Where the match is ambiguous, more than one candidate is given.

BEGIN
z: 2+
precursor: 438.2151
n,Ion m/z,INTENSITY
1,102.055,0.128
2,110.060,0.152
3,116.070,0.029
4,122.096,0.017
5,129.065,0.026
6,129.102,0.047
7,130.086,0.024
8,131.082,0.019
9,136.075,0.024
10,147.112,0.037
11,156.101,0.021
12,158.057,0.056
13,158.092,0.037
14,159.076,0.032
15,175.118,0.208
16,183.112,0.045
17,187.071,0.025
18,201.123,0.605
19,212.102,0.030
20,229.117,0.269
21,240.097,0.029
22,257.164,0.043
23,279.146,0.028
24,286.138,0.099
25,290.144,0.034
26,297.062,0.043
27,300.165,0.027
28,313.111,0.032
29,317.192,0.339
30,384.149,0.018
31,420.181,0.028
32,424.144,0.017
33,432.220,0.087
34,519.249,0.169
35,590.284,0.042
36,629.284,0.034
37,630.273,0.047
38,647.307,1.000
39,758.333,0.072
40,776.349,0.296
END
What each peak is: 175.118 is y1, 317.192 is y3, 432.220 is y4, 519.249 is y5, 590.284 is y6, 647.307 is y7, 776.349 is y8, 229.117 is b2, 286.138 is b3, 630.273 is b7, 158.092 is y1-NH3, 300.165 is y3-NH3, 758.333 is y8-H2O, 201.123 is a2, 129.065 is internal-GA, 131.082 is internal-AS-CO, 159.076 is internal-AS, 187.071 is internal-EG, 102.055 is immonium E
Top hit: VEGASDAAR (confidence 99%)
PTMs: none; Chemical formula: C34H58N12O15; Theoretical neutral mass: 874.4145 Da; Share of listed intensity explained: 82%; Bonds covered: 8 of 8; Specificity: one end was not made by the enzyme; Order not shown by the fragments: none

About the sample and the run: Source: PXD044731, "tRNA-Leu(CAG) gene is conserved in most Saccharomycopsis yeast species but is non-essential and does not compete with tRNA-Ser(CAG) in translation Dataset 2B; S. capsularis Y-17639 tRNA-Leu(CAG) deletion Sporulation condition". Material from Saccharomycopsis capsularis was analysed. The sample: strain: NRRL Y-17639; genotype: tRNA-Leu(CAG) deletion; material: cells; treatment: sporulation condition; medium: YM agar; time: 24 days at 25 °C. Protease: trypsin. Measurements were performed with Q Exactive as the instrument. Charge deconvolution was applied to those fragments whose charge was readable.